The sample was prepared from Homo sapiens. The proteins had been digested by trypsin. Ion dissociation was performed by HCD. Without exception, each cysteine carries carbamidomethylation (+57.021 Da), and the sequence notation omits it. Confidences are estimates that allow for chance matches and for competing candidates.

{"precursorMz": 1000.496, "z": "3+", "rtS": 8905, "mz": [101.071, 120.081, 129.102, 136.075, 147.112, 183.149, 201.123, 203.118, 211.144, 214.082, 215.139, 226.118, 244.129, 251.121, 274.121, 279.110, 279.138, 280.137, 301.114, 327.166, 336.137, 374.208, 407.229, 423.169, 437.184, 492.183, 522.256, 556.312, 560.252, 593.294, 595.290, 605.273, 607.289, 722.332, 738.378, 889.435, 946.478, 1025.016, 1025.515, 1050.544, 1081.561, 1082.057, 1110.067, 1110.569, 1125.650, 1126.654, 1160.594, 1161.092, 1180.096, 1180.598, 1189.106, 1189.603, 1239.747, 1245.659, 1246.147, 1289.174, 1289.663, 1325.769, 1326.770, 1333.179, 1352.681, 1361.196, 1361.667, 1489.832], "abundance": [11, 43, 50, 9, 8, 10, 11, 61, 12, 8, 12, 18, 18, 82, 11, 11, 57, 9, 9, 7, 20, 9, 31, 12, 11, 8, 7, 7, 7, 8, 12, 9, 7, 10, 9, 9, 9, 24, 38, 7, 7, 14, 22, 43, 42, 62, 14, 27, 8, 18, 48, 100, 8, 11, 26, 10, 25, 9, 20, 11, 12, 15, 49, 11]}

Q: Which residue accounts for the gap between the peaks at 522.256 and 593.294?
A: A gap of 71.038 fits alanine (A), residue mass 71.037.

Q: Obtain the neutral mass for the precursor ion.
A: A neutral mass of 2998.466 Da follows from (m/z − 1.00728) × 3.

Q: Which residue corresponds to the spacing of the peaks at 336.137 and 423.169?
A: The peaks are 87.032 apart, matching serine (S) with residue mass 87.032.

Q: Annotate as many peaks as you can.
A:
279.138 y2
407.229 y3
522.256 y4
593.294 y5
722.332 y6
889.435 y16^2+
1025.016 y19^2+
1081.561 y20^2+
1110.067 y21^2+
1160.594 y22^2+
1189.106 y23^2+
1245.659 y24^2+
1289.174 y25^2+
336.137 b3
423.169 b4
1082.057 b22^2+
1361.196 b27^2+
1180.096 y23-18^2+
1180.598 y23-17^2+
492.183 b5-18
605.273 b6-18
1352.681 b27-17^2+
251.121 a2
101.071 Q immonium
120.081 F immonium
136.075 Y immonium
1025.515 y19^2+ isotope
1110.569 y21^2+ isotope
1161.092 y22^2+ isotope
1189.603 y23^2+ isotope

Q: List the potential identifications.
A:
  FMGSSLGTGLGTLGNTIRSALQDEADKPY | firm

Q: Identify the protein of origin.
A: Protein piccolo (PCLO, Q9Y6V0), residues 4255 to 4283.

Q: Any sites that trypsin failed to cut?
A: The enzyme failed to cut after R18, giving a count of 1.